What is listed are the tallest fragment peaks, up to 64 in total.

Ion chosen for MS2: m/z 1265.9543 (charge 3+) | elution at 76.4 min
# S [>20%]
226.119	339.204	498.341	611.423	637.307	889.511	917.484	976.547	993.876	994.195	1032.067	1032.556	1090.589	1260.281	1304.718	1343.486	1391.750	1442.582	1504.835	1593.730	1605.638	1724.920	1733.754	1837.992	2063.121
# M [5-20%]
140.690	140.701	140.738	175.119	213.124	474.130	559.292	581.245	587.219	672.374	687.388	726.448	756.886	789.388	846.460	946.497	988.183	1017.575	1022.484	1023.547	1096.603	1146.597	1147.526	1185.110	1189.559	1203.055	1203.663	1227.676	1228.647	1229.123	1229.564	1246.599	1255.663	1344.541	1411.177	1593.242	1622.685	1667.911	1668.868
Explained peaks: 175.12 is y_1, 498.34 is y_4, 611.42 is y_5, 726.45 is y_6, 889.51 is y_7, 976.55 is y_8, 1090.59 is y_9, 1203.66 is y_10, 1304.72 is y_11, 1391.75 is y_12, 1504.84 is y_13, 1667.91 is y_14, 1724.92 is y_15, 1837.99 is y_16, 2063.12 is y_18, 1032.07 is y_18(2+), 474.13 is b_4, 587.22 is b_5, 1442.58 is b_13, 1605.64 is b_14, 1733.75 is b_15, 1203.06 is b_21(2+), 1593.24 is b_28(2+), 1023.55 is y_18-NH3(2+), 1260.28 is prec-NH3(3+), 226.12 is internal PQ, 339.20 is internal PQL, 672.37 is internal PQLGYI
Best match: C(+57.02)TDN(-17.03)LDDPSRADVYKPQLGYISTLNSYDLPILR
Est. probability: 70%
Precursor neutral mass: 3794.841 Da

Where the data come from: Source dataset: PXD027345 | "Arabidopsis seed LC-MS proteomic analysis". The material is from Arabidopsis thaliana. Recorded for this sample: strain: Columbia-0; material: germinating seeds; genotype: wild type; extract: total protein, chloroform/methanol precipitation, tryptic digest. The proteins had been digested by trypsin. The measurements used Q Exactive HF as the mass spectrometer and HCD for fragmentation.